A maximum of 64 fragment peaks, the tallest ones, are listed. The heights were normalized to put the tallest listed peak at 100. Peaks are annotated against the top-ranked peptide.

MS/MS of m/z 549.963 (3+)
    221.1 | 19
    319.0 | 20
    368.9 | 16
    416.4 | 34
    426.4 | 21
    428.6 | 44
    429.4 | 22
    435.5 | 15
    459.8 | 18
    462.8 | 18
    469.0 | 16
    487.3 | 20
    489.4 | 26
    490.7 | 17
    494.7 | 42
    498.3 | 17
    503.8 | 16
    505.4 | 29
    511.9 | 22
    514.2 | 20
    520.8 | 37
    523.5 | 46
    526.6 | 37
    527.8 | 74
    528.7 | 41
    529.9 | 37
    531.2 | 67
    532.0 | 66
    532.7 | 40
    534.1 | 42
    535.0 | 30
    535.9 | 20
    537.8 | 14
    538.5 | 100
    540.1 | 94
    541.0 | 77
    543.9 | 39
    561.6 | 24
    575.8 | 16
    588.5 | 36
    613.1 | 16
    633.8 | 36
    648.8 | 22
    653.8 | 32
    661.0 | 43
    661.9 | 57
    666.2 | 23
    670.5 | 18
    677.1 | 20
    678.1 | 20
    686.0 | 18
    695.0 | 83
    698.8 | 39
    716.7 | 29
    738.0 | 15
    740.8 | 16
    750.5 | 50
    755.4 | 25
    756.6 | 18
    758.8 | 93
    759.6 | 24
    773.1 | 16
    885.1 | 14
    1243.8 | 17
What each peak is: 428.6 (y4) | 755.4 (y7 +EVV) | 435.5 (y8++ +N) | 758.8 (y13++) | 666.2 (b5) | 511.9 (b8++ +LNE) | 561.6 (b9++ +V) | 426.4 (y8-H2O++) | 686.0 (b12-H2O++ or y12-H2O++) | 695.0 (y12++ or b12++) | 543.9 (p-H2O+++)
Candidates:
1. MQDKYLNEVVPALK (prob. 0.99)
Calculated monoisotopic mass: 1646.8702 Da
Share of listed intensity explained: 19%
Backbone bonds with an ion: 7 of 13
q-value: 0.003
Taxon: Eubacterium maltosivorans
Neutral mass: 1646.867 Da

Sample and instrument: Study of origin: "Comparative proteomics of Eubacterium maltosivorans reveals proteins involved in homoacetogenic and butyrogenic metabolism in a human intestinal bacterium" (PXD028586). Sample organism: Eubacterium maltosivorans. The digesting enzyme was trypsin. The measurements used LTQ Orbitrap as the mass spectrometer and CID for fragmentation. MS2 resolution: low (0.5 m/z tolerance).